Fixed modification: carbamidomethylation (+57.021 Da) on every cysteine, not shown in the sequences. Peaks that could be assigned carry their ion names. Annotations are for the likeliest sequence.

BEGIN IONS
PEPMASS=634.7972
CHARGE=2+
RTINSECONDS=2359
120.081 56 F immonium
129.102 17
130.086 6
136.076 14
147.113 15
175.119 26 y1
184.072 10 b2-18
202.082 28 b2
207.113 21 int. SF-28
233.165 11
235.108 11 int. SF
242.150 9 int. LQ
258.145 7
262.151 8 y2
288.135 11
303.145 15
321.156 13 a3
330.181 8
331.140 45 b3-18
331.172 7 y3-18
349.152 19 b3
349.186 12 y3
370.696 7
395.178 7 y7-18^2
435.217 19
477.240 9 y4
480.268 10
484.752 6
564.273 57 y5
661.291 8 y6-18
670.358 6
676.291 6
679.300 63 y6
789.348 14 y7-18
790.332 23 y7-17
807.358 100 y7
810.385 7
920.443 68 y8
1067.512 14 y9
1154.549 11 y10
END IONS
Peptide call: [+43.0058]-ASFLQDSQSSR - near certain
Modifications: carbamylation on the N-terminus
Monoisotopic mass: 1267.5793 Da
Backbone bonds with an ion: 10 of 10
Protein's organism: Homo sapiens
Neutral mass: 1267.580 Da
Stretches of unproven order: none

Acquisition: The biological source of the sample is Homo sapiens. Recorded for this sample: clinical group: histologically normal; time: adult; material: monocytes; extract: basic reversed-phase peptide fractionation; method: basic reversed-phase fractionation, LTQ Orbitrap Elite; fraction: 18. Cleaved with trypsin. The peptide ions were fragmented by HCD.